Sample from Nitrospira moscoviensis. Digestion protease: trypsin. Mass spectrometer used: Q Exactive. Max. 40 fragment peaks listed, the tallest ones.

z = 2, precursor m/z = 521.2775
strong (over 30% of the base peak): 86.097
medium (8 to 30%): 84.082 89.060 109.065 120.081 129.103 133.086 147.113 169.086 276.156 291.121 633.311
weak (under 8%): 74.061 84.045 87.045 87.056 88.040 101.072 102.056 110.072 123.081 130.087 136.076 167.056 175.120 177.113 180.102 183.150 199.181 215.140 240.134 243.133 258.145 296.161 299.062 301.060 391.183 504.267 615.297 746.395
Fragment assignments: 147.11 (y1 +K), 276.16 (y2 +E), 391.18 (y3 +D), 504.27 (y4 +L), 633.31 (y5 +E), 746.40 (y6 +I), 296.16 (b3 +[Gln->pyro-Glu]-QAL), 129.10 (y1-H2O), 130.09 (y1-NH3), 258.15 (y2-H2O), 615.30 (y5-H2O), 84.05 (a1), 215.14 (int. IE-CO), 243.13 (int. IE), 84.08 (imm K-NH3), 86.10 (imm L/I), 88.04 (imm D), 101.07 (imm Q), 102.06 (imm E)
First choice: [Gln->pyro-Glu]-QALIELDEK
P(correct): 0.99
Also possible: none
Calculated mass: 1040.5390 Da | Precursor mass error: +1.4 ppm | Cleavages seen: 6 of 8 | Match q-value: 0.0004 | Protein match: Putative Outer membrane chaperone Skp (Modular protein) (NITMOv2_3539, A0A0K2GG71) | Position in protein: 121-129